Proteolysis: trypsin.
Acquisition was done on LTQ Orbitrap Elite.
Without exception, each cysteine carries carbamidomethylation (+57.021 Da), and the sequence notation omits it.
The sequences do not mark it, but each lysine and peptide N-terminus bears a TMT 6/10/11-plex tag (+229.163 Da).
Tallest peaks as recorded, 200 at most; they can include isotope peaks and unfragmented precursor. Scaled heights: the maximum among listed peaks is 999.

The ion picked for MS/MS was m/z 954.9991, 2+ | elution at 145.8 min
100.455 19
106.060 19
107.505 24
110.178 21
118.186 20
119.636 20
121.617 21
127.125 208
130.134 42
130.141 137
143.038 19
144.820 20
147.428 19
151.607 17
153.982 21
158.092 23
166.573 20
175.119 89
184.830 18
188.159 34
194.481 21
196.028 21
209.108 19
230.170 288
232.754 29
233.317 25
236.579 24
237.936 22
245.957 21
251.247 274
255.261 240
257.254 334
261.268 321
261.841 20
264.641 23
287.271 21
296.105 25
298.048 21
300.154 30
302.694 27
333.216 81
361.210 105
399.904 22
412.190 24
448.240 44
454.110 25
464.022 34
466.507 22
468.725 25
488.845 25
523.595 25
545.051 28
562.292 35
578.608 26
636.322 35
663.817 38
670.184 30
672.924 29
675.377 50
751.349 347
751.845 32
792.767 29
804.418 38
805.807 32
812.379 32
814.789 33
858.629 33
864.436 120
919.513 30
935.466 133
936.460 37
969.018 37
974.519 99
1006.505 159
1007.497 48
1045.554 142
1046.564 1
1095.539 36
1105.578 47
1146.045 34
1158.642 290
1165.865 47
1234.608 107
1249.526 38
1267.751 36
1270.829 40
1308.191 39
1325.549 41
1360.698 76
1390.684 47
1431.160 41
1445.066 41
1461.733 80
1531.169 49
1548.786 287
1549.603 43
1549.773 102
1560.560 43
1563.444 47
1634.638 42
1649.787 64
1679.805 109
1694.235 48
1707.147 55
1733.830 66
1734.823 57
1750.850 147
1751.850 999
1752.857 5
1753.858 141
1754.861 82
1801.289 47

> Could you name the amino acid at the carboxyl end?
It is arginine (R).

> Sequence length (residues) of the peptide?
Peptide length = 17 residues.

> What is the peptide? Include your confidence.
1) MSTSDLAAVEIVGGSSR (99%)

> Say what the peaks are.
- b5, 751.35
- y12, 1158.64
- intact tag, 230.17
- y16, 1548.79
- reporter, 127.13
- b8, 1006.51
- y11, 1045.55
- reporter, 130.14
- b7, 935.47
- b6, 864.44
- b10, 1234.61
- b1, 361.21
- y10, 974.52
- y1, 175.12
- a1, 333.22
- y15, 1461.73
- y14, 1360.70
- y7, 675.38
- b9, 1105.58
- b2, 448.24
- reporter, 130.13
- y8, 804.42
- y6, 562.29
- b4, 636.32
- internal DLA, 300.15
- y1-17, 158.09
- y11 M+1, 1046.56

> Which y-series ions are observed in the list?
y1, y6, y7, y8, y10, y11, y12, y14, y15 and y16.